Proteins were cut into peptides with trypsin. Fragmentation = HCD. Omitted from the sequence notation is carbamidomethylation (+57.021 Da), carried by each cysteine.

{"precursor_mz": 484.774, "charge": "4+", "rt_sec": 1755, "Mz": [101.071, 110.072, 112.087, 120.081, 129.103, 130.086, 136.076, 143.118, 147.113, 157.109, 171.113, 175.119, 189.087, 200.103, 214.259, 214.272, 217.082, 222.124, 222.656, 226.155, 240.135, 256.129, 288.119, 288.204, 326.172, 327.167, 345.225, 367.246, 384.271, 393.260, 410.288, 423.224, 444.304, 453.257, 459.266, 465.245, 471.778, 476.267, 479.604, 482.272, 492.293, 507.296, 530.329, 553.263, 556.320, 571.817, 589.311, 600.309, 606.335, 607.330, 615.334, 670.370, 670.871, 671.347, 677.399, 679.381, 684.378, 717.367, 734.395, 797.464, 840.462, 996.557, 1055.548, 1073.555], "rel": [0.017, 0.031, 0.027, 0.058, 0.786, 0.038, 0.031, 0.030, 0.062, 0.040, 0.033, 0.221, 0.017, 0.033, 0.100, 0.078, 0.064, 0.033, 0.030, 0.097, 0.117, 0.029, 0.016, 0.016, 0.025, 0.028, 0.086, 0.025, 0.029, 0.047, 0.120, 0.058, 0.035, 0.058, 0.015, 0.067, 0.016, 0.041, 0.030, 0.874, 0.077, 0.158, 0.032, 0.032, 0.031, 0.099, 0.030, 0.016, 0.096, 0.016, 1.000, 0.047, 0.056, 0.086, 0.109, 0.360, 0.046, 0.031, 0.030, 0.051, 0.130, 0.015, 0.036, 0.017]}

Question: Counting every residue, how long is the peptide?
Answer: The peptide is 16 residues long.

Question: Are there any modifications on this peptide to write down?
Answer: Negative.

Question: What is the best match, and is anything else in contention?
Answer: RPLDPKSEAQLQEIRR, near certain

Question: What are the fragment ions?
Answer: 101.071 immonium Q; 112.087 immonium R-17; 157.109 y1-18; 175.119 y1; 189.087 internal SE-28; 200.103 internal AQ; 217.082 internal SE; 222.656 y3^2; 226.155 internal PK; 288.119 internal SEA; 326.172 internal PLD; 367.246 b3; 423.224 internal PLDP; 444.304 y3; 453.257 y11^3; 465.245 b4-17; 471.778 y7^2; 482.272 b4; 507.296 y8^2; 556.320 y4-17; 571.817 y9^2; 606.335 y10-18^2; 615.334 y10^2; 670.370 y11-18^2; 670.871 y11-17^2; 679.381 y11^2; 684.378 y5-17; 797.464 y6-17; 996.557 y8-17

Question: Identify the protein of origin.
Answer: Nuclear pore complex protein Nup214 (NUP214, P35658, Homo sapiens), residues 801 to 816.

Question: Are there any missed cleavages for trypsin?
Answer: No cut occurred after K6 and R15, so the count is 2.

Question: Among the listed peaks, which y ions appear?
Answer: y1, y3, y7, y8, y9, y10 and y11.